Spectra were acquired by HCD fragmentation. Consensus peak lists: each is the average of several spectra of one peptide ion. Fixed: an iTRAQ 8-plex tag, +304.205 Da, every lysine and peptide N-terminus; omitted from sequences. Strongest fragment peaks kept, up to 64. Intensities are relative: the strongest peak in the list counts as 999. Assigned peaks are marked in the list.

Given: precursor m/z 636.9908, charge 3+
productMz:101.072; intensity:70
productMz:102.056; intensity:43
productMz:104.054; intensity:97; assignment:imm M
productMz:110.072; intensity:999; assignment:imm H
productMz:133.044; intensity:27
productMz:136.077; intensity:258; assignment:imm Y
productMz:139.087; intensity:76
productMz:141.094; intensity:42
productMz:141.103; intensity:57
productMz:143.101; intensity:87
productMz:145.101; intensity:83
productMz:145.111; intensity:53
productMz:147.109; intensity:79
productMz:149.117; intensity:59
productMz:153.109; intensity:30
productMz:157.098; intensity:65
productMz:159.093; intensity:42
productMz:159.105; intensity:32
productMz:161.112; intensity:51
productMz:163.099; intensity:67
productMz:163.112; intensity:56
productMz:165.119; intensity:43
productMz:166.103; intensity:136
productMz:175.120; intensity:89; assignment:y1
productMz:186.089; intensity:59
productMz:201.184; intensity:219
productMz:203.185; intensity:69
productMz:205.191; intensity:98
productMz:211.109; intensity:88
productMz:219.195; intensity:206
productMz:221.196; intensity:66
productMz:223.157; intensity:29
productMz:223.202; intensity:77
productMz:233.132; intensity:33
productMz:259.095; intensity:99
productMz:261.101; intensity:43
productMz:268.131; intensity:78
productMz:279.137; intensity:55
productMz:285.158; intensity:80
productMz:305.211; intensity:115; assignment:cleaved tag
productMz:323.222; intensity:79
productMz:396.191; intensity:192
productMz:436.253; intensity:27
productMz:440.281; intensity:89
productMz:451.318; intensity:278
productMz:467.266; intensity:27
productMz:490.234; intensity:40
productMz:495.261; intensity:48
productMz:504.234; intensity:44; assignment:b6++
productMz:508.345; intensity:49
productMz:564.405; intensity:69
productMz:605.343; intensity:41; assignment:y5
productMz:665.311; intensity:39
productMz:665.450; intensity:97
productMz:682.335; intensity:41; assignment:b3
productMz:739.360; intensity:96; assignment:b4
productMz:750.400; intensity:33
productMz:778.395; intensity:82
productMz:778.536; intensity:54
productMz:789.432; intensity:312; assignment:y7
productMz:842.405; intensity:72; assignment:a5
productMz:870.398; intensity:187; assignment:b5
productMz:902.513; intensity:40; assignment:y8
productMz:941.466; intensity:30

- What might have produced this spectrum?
  FDDGMHLPSPYGIR - 99%

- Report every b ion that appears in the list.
  b3, b4, b5 and b6.

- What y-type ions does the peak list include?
  y1, y5, y7 and y8.